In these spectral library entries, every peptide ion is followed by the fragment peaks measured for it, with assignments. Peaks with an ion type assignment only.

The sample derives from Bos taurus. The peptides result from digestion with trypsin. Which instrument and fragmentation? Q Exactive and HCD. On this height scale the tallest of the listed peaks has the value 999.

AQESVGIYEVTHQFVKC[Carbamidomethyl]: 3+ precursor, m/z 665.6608
179.048 222 y(1)+
183.077 714 b(2)-NH3+
200.103 999 b(2)+
307.143 596 y(2)+
329.144 176 b(3)+
655.811 208 y(10)++
656.316 225 y(10)++ M+1
712.363 155 y(11)++
740.867 611 y(12)++
790.395 276 y(13)++
818.400 236 y(6)+
833.922 261 y(14)++
889.435 179 y(15)-H2O++
898.441 530 y(15)++
919.440 286 y(7)+
1018.517 155 y(8)+
1147.555 172 y(9)+
1310.629 387 y(10)+
Confidence: 99%